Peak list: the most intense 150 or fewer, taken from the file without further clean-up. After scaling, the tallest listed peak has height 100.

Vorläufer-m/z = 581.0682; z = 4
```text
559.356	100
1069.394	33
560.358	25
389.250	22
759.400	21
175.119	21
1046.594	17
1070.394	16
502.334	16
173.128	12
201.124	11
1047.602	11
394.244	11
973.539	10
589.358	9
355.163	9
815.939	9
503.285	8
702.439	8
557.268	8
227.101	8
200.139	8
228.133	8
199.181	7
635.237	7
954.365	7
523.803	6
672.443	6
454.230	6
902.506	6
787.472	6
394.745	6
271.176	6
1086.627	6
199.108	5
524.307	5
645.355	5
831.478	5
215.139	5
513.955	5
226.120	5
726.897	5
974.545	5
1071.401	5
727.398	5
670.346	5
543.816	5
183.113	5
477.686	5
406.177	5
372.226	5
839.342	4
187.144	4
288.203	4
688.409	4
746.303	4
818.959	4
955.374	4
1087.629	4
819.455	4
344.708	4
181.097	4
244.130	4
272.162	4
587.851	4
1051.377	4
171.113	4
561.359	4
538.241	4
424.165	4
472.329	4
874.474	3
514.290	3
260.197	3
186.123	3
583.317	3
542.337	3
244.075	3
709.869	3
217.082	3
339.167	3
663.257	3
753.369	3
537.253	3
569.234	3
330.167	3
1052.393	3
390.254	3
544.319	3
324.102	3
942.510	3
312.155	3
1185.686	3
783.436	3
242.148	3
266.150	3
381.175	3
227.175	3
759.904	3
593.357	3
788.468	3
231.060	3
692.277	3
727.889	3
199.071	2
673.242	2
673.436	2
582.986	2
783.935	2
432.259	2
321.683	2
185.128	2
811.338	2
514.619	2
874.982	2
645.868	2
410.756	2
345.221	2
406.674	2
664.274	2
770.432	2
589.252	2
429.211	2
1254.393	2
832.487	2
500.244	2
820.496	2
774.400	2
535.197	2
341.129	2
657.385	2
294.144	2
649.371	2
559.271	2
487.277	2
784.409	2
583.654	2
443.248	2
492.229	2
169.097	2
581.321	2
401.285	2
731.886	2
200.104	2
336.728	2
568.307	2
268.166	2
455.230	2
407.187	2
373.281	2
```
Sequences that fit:
1) ESLNLQALYDKPEYK[Carbamidomethyl]ALLR (weak)
Precursor neutral mass: 2320.244 Da
Peak labels: 175.119 = y_1, 199.071 = b_2-H2O, 217.082 = b_2, 271.176 = y_2-NH3, 288.203 = y_2, 312.155 = b_3-H2O, 330.167 = b_3, 401.285 = y_3, 410.756 = y_6^2, 472.329 = y_4, 523.803 = y_8^2, 524.307 = y_8^2 13C, 587.851 = y_9^2, 726.897 = y_11^2, 727.398 = y_11^2 13C, 783.436 = y_12^2, 783.935 = y_12^2 13C, 818.959 = y_13^2, 819.455 = y_13^2 13C, 820.496 = y_6, 874.474 = y_14-NH3^2, 874.982 = y_14-NH3^2 13C, 1046.594 = y_8, 1047.602 = y_8 13C

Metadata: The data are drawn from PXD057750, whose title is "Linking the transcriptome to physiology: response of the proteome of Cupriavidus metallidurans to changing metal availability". Organism(s): Cupriavidus metallidurans CH34. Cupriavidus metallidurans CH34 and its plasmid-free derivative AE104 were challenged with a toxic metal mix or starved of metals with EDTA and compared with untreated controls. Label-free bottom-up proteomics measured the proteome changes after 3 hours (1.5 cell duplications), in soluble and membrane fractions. The proteins underwent trypsin digestion. The fragmentation method was HCD, and the measurements were made on Orbitrap Exploris 480.